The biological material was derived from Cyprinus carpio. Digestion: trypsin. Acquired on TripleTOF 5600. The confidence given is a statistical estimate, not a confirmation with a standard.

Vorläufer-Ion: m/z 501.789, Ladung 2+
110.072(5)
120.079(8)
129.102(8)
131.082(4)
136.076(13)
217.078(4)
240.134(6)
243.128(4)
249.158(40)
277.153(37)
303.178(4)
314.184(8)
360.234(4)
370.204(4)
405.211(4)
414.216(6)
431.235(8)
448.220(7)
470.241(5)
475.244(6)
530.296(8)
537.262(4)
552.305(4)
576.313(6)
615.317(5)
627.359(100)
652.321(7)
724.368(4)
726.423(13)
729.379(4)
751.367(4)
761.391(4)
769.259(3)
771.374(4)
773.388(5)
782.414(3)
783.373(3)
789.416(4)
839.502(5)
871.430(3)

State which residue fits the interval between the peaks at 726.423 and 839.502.
The match is leucine or isoleucine (L/I): gap 113.079, residue mass 113.084.

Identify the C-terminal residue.
R = arginine.

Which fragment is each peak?
303.178,y2 +QR
431.235,y3 +Q
530.296,y4 +V
627.359,y5 +P
314.184,y5++
726.423,y6 +V
839.502,y7 +L
277.153,b2 +YL
414.216,y3-NH3
249.158,a2
136.076,immonium Y

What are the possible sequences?
1. YLVPVQQR (high, 99%)